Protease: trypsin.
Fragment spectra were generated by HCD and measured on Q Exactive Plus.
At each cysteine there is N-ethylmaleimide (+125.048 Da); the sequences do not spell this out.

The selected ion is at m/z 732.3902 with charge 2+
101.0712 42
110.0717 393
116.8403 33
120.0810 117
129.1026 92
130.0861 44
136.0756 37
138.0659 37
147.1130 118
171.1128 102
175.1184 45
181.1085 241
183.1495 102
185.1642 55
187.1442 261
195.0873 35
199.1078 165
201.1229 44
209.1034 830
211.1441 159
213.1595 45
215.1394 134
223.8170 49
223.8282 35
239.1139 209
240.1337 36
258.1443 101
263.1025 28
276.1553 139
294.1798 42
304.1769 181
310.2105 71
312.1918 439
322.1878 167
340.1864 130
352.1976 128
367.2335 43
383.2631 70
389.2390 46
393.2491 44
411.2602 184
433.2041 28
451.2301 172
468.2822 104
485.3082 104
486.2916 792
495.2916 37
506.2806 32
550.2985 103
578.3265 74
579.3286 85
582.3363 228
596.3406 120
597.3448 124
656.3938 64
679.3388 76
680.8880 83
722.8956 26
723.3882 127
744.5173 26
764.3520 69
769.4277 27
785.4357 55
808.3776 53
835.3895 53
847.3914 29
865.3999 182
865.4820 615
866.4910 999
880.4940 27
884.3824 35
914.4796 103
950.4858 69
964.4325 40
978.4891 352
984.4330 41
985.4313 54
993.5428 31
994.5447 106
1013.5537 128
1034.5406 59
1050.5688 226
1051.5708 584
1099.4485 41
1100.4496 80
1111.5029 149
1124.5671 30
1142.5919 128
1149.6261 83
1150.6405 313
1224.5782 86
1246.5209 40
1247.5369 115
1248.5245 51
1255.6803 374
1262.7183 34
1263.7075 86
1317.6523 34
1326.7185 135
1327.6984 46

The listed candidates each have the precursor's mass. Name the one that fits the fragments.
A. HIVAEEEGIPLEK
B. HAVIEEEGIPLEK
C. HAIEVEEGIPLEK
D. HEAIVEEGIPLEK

Candidate C. In terms of matched b and y ions, the counts are 15 for A, 17 for B, 21 for C and 17 for D.

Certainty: high
Fragment annotation: 147.1130 is y1, 276.1553 is y2, 389.2390 is y3, 486.2916 is y4, 656.3938 is y6, 785.4357 is y7, 914.4796 is y8, 1013.5537 is y9, 1142.5919 is y10, 1255.6803 is y11, 1326.7185 is y12, 209.1034 is b2, 322.1878 is b3, 451.2301 is b4, 550.2985 is b5, 679.3388 is b6, 808.3776 is b7, 865.3999 is b8, 433.2041 is b8++, 978.4891 is b9, 1317.6523 is b12, 129.1026 is y1-H2O, 130.0861 is y1-NH3, 258.1443 is y2-H2O, 468.2822 is y4-H2O, 1124.5671 is y10-H2O, 304.1769 is b3-H2O, 847.3914 is b8-H2O, 181.1085 is a2, 723.3882 is precursor-H2O++, 340.1864 is internal PLE, 110.0717 is H immonium